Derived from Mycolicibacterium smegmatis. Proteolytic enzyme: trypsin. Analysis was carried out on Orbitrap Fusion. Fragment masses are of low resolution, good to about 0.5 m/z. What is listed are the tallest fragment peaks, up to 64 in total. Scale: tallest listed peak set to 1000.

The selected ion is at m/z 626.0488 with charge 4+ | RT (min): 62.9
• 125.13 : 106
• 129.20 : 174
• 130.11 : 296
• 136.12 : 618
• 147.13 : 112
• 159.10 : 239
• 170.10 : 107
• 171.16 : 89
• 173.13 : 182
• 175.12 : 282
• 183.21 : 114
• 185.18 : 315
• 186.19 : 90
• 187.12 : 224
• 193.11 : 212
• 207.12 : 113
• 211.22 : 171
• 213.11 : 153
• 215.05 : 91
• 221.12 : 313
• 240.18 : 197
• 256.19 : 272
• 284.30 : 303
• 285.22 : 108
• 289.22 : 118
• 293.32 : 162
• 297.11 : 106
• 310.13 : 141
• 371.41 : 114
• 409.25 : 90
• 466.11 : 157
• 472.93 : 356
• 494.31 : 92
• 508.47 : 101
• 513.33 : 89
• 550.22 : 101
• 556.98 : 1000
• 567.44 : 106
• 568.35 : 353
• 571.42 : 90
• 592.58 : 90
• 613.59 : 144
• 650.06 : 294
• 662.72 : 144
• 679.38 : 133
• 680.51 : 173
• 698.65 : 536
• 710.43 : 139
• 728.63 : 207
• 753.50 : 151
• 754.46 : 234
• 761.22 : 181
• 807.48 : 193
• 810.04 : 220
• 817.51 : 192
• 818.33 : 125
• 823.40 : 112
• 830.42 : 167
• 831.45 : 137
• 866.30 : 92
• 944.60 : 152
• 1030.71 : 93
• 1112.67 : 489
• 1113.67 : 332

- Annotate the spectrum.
  556.98	y9 2+ or b5
136.12	imm. Y
698.65	y11 2+
1112.67	y9
472.93	y7 2+
1113.67	y9 isotope
185.18	a2
650.06	y10 2+
175.12	y1
159.10	imm. W
807.48	y6
830.42	b8-H2O
466.11	y11 3+
213.11	b2
944.60	y7 or y15 2+
310.13	b3-NH3
679.38	y5
508.47	y8 2+
550.22	y4
1030.71	y17 2+

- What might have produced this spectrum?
  VLNDDGAYEEPWPAHKELFDR
Match confidence: high, 99%

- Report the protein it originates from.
  Enoyl-CoA hydratase (MSMEG_5639, A0R3Y5), residues 198 to 218.

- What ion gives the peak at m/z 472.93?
  The peak at m/z 472.93 is assigned to y7 2+, which represents the last 7 residues (HKELFDR), charge 2+.

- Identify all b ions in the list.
  b2.

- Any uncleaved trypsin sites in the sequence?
  1, on the C-terminal side of K16.